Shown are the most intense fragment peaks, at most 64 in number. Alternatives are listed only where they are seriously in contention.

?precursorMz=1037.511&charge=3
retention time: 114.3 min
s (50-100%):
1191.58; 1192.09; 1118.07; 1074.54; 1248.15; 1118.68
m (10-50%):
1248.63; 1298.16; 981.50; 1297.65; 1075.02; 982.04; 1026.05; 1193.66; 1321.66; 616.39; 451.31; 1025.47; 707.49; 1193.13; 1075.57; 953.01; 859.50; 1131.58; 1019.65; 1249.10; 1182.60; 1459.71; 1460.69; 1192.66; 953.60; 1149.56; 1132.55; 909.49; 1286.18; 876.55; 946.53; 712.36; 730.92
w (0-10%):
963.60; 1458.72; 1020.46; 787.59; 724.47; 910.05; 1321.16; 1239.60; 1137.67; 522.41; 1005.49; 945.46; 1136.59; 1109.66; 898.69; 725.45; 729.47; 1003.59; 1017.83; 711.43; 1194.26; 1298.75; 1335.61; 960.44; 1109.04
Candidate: NTDSVVIFSGEGSDELTQGYIYFHK[TMTpro]
Confidence: secure
Not ruled out: nothing close
Elemental formula: C134[13C]7H209N31[15N]2O46
Cleavages seen: 11 of 24
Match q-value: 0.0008
Protein: Asparagine synthetase [glutamine-hydrolyzing] (ASNS, P08243)
Protein positions: 355-379
Matched peaks:
mz,ion
451.31,y1
730.92,y9(2+)
787.59,y10(2+)
909.49,y12(2+)
953.01,y13(2+)
981.50,y14(2+)
1074.54,y16(2+)
1118.07,y17(2+)
1191.58,y18(2+)
1248.15,y19(2+)
1297.65,y20(2+)
729.47,b7
963.60,b9
1149.56,b11
1109.04,y17-18(2+)
711.43,b7-18
712.36,b7-17
945.46,b9-18
946.53,b9-17
1131.58,b11-18
1321.66,b24-18(2+)
616.39,b6 or y7(2+)
859.50,b8-17 or y20-18(3+)
876.55,b8 or b17(2+)
898.69,y4 or y21(3+)

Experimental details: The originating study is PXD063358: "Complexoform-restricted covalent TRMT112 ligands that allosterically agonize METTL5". Taxon: Homo sapiens. Recorded for this sample: strain: Ramos; material: cells; extract: streptavidin enrichment of probe-labelled proteins (protein-directed ABPP); method: TMT multiplex, MS3, Orbitrap; multiplexed conditions: DMSO or competitors FWG-1A, FWG-1B, FWG-2A, FWG-2B (50 µM, 3 h) followed by alkyne probes FWG-3A, FWG-3B, FWG-4A, FWG-4B (10 µM, 1 h); fraction: 06. Digest: trypsin. Fragmentation type: CID. Low-resolution MS/MS; allow 0.5 m/z on fragment masses.